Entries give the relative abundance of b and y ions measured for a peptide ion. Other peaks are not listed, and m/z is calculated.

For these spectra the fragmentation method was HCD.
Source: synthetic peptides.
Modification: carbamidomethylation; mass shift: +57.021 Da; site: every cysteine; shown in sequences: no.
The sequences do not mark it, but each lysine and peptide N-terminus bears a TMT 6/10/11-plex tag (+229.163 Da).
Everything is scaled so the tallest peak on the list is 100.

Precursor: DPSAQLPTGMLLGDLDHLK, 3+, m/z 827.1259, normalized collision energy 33
1853.952|2% b16
1638.909|10% y13
1625.841|3% b14
1541.856|3% y12
1453.792|2% b12
1440.808|5% y11
1383.787|3% y10
1340.708|5% b11
1252.746|10% y9
1227.624|15% b10
1139.662|24% y8
1096.584|15% b9
1052.551|1% b18^2
1039.562|4% b8
1026.578|45% y7
996.009|1% b17^2
969.557|10% y6
938.514|1% b7
876.500|2% y14^2
854.530|15% y5
841.462|100% b6
819.958|9% y13^2
771.432|1% y12^2
741.446|18% y4
728.378|87% b5
720.908|3% y11^2
692.397|2% y10^2
626.877|6% y9^2
626.419|45% y3
600.319|22% b4
570.335|8% y8^2
529.282|10% b3
513.793|10% y7^2
489.360|37% y2
485.282|4% y6^2
442.250|1% b2
427.768|5% y5^2
376.276|41% y1
371.226|5% y4^2
345.197|29% b1
313.713|15% y3^2

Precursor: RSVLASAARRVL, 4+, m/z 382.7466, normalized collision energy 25
571.854|9% y11^2
528.338|9% y10^2
478.804|42% y9^2
457.785|19% b7^2
433.272|6% b10^3
422.266|100% b6^2
386.743|10% y7^2
381.572|3% y11^3
381.238|5% b9^3
378.750|39% b5^2
343.227|15% y6^2
286.690|3% b3^2
237.155|8% b2^2
194.139|1% y3^2
193.639|13% b1^2
132.102|6% y1

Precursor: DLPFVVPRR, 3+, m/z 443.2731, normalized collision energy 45
801.471|2% b5
773.478|3% y6
702.402|15% b4
626.410|2% y5
555.334|14% b3
527.341|4% y4
492.311|2% y8^2
458.281|99% b2
435.769|8% y7^2
428.273|15% y3
387.243|2% y6^2
345.197|100% b1
331.220|1% y2
313.708|1% y5^2
264.174|3% y4^2
214.640|8% y3^2
175.119|79% y1

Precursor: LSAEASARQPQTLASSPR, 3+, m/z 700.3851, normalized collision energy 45
1469.791|2% b12
1398.745|4% y13
1084.575|18% y10
1015.573|5% b8
963.018|4% b17^2
956.516|68% y9
914.492|3% b16^2
878.950|6% y17^2
870.976|3% b15^2
859.472|28% b7
835.434|2% y16^2
827.460|6% b14^2
799.916|2% y15^2
791.941|8% b13^2
788.435|34% b6
735.395|26% y14^2
731.405|26% y7
701.403|47% b5
699.876|3% y13^2
684.875|17% b11^2
630.366|100% b4
620.841|3% y11^2
572.320|16% b9^2
517.273|23% y5
508.290|20% b8^2
501.323|35% b3
446.236|13% y4
430.286|30% b2
359.204|11% y3
343.254|38% b1
315.682|2% y6^2
272.172|35% y2
175.119|40% y1

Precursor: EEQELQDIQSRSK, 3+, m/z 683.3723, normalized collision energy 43
1432.796|1% y10
1303.753|4% y9
1214.610|2% b8
1190.669|5% y8
1101.526|30% b7
1062.610|6% y7
986.499|7% b6
858.441|23% b5
845.452|6% y12^2
834.500|5% y5
780.931|5% y11^2
745.357|72% b4
716.901|3% y10^2
706.441|5% y4
652.380|9% y9^2
619.409|2% y3
616.314|44% b3
595.838|5% y8^2
531.809|4% y7^2
488.255|43% b2
474.295|100% y6^2
463.308|48% y2
417.753|7% y5^2
376.276|26% y1
359.213|47% b1
353.724|7% y4^2
310.208|3% y3^2

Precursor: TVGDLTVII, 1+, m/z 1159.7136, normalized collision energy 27
1028.619|100% b8
915.535|100% b7
829.503|2% y8
816.466|60% b6
715.419|35% b5
602.335|59% b4
487.308|6% b3
430.286|18% b2
344.254|1% y3
331.218|8% b1

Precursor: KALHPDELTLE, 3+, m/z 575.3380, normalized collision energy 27
908.608|9% b4
788.977|15% b10^2
771.549|3% b3
732.435|100% b9^2
681.911|82% b8^2
625.369|65% b7^2
560.848|38% b6^2
454.808|68% b4^2
386.278|6% b3^2
362.192|6% y3
261.145|56% y2
148.060|44% y1

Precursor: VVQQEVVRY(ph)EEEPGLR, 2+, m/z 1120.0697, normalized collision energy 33
1797.862|17% b12
1668.820|5% b11
1539.777|5% b10
1167.705|2% b8
1033.014|8% b15^2
1011.604|6% b7
976.472|4% b14^2
955.954|14% y15^2
912.535|6% b6
906.420|2% y14^2
899.435|9% b12^2
829.405|3% y7
813.467|11% b5
700.362|11% y6
684.424|5% b4
571.320|23% y5
556.366|11% b3
442.277|100% y4
428.307|12% b2
329.239|20% b1
288.203|2% y2
175.119|25% y1